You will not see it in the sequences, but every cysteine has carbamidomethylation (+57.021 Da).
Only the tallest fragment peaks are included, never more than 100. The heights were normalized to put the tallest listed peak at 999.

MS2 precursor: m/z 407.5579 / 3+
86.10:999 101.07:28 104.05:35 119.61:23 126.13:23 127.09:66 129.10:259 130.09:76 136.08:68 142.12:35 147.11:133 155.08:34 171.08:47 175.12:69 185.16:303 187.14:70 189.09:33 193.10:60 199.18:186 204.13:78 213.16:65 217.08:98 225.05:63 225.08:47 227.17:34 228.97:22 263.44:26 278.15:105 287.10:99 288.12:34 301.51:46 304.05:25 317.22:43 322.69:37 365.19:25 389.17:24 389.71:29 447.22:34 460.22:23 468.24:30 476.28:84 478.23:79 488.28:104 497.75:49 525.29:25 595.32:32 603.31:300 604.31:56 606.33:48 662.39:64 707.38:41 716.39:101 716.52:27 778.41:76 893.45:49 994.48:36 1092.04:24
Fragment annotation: {"y1 +K": 147.11, "y2 +M": 278.15, "y4 +AE": 478.23, "y5 +K": 606.33, "y6 +T": 707.38, "y7 +A": 778.41, "y7(2+)": 389.71, "y8 +D": 893.45, "y8(2+)": 447.22, "y9 +T": 994.48, "y9(2+)": 497.75, "b2 +II": 227.17, "y1-H2O": 129.10, "y1-NH3": 130.09, "y4-H2O": 460.22, "a2": 199.18, "internal TD-CO": 189.09, "internal TD": 217.08, "internal TDA": 288.12, "immonium L/I": 86.10, "immonium M": 104.05}
Suggested sequence: IITDATKAEMK (0.99)
Modifications: none | Molecular formula: C52H93N13O18S | Error: +3.0 ppm | Intensity explained: 52% | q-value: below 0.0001
Further peaks fit a co-eluting peptide: VLDGNLGK (2+, m/z 408.24): y2 204.13, b2 213.16, y3 317.22, y5 488.28, y6 603.31, y7 716.39

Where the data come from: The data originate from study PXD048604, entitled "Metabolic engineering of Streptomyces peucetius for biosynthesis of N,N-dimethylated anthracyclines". The sample comes from Streptomyces peucetius subsp. caesius. Digestion enzyme: trypsin. Instrument = Q Exactive HF; fragmentation = HCD.